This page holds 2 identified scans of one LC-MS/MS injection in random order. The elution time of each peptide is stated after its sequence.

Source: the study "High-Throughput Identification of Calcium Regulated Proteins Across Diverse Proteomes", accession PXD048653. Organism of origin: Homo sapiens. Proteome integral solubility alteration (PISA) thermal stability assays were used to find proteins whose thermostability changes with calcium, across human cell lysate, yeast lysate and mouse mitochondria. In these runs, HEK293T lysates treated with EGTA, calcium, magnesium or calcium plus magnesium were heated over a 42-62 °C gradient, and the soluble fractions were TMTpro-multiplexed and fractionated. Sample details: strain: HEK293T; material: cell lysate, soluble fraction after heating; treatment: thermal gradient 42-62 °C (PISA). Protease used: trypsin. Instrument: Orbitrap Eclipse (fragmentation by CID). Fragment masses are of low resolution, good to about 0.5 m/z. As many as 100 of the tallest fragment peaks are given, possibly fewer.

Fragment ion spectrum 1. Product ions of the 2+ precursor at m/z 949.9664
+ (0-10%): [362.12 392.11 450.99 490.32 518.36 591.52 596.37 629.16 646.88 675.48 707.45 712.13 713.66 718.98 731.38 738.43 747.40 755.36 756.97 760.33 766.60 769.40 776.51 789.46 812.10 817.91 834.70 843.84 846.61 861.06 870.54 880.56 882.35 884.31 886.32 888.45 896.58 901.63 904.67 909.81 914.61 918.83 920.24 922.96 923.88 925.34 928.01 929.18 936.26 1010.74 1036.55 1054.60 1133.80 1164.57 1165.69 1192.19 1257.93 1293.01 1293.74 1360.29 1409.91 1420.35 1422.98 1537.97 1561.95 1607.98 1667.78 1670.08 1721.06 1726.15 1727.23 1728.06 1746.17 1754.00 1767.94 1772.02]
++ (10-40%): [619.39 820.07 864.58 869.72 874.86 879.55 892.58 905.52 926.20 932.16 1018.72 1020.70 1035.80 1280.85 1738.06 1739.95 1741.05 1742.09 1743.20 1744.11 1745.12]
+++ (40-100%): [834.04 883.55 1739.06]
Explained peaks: 864.58 -> y8; 1020.70 -> y9 +R; 1133.80 -> y10 +L; 1280.85 -> y11 +F; 1409.91 -> y12 +E; 619.39 -> b3 +[TMTpro]-GQE; 766.60 -> b4 +F; 879.55 -> b5 +L; 1035.80 -> b6 +R; 1293.01 -> b8 +PC[Carbamidomethyl]; 834.04 -> b12²⁺; 883.55 -> b13²⁺ +V; 846.61 -> y8-H2O; 1018.72 -> b6-NH3; 874.86 -> b13-H2O²⁺; 591.52 -> a3; 1738.06 -> a13; 880.56 -> b5 iso1
Best hit: [TMTpro]-GQEFLRPC[Carbamidomethyl]GSTEVD - 99%
Retention time: 46.9 min

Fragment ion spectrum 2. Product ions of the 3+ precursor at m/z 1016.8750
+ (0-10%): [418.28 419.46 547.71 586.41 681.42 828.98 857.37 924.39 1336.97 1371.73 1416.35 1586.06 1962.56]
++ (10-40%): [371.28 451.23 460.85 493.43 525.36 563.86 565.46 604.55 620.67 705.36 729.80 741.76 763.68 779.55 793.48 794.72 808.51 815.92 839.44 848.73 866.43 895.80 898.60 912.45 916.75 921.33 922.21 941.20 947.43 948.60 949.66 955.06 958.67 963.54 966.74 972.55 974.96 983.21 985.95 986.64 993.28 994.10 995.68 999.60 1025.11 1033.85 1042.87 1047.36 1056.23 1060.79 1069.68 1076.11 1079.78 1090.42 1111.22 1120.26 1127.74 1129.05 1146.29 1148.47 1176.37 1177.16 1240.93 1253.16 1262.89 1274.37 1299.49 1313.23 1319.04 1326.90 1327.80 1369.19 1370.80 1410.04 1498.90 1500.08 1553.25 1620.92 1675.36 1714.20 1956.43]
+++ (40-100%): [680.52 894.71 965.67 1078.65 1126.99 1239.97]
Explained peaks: 565.46 -> y2 +NK[TMTpro]; 680.52 -> y3 +D; 894.71 -> y5 +TL; 965.67 -> y6 +A; 1078.65 -> y7 +I; 604.55 -> y8²⁺ +E; 779.55 -> b4; 866.43 -> b5 +S; 1239.97 -> b8 +FLL; 620.67 -> b8²⁺; 1326.90 -> b9 +S; 1498.90 -> b11 +TA; 1586.06 -> b12 +S; 1714.20 -> b13 +Q; 985.95 -> b15²⁺ +QE; 1042.87 -> b16²⁺ +I; 1129.05 -> b18²⁺ +AT; 1060.79 -> y7-H2O; 995.68 -> b6-H2O; 1033.85 -> b16-H2O²⁺; 1176.37 -> b19-H2O²⁺; 793.48 -> y4 or b12²⁺; 848.73 -> b13-H2O²⁺ or b5-H2O; 1126.99 -> y18-H2O²⁺ or b7; 681.42 -> y3 iso1; 895.80 -> y5 iso1; 966.74 -> y6 iso1; 1079.78 -> y7 iso1; 1240.93 -> b8 iso1; 1327.80 -> b9 iso1; 1500.08 -> b11 iso1
Best hit: [TMTpro]-TQMNSFLLSTASQQEIATLDNK[TMTpro] - 99%
Retention time: 150.2 min